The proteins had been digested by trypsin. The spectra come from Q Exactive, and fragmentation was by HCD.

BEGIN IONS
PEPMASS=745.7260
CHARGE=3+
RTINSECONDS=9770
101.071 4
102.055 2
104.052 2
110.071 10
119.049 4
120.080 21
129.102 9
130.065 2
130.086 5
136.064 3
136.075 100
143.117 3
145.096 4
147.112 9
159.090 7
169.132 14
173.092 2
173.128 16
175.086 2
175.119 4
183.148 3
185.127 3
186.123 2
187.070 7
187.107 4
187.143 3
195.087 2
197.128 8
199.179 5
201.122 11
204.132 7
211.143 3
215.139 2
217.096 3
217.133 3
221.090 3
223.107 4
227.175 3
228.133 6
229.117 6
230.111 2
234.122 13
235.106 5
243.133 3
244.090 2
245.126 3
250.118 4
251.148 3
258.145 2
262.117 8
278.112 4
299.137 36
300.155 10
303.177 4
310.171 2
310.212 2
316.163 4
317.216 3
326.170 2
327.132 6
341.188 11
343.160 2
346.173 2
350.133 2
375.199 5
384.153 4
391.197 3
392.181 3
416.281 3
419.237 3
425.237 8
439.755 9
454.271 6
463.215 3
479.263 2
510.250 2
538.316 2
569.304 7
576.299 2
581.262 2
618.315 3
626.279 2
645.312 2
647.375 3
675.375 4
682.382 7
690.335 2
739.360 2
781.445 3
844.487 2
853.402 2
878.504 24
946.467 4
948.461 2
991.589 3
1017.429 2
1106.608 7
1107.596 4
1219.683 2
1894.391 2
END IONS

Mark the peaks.
Imm-E: 102.055
Imm-H: 110.071
y1-H2O: 129.102
y1-NH3: 130.086
Imm-Y: 136.075
y1: 147.112
internal PV-CO: 169.132
internal LP-CO: 183.148
y2-H2O: 186.123
internal GE: 187.070
y2-NH3: 187.107
internal HG: 195.087
internal PV: 197.128
internal LL-CO: 199.179
internal ID-CO: 201.122
y2: 204.132
internal LP: 211.143
internal EL-CO: 215.139
internal YG: 221.090
internal LL: 227.175
internal LN: 228.133
internal ID: 229.117
internal EL: 243.133
internal NY-CO: 250.118
internal LH: 251.148
internal NY: 278.112
a2: 299.137
internal GEL: 300.155
internal LPV: 310.212
internal DLP: 326.170
b2: 327.132
y3: 341.188
internal YGE: 350.133
b3: 384.153
internal LNY: 391.197
internal YID: 392.181
internal DLPV: 425.237
y8(2+): 439.755
y4: 454.271
internal YGEL: 463.215
internal PVLDL: 538.316
y5: 569.304
b5: 626.279
internal PVLDLH: 675.375
y6: 682.382
b6: 739.360
y7: 781.445
b7: 853.402
y8: 878.504
y9: 991.589
y10: 1106.608
y11: 1219.683

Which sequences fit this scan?
YYGELLNYIDLPVLDLHGK, 99%

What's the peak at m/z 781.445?
m/z 781.445 is identified as y7, representing the last 7 residues (VLDLHGK), charge 1+.

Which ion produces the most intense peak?
The peak at m/z 136.075 is Imm-Y: the immonium ion of tyrosine.

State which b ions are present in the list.
b2, b3, b5, b6 and b7.

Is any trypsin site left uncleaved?
There are none.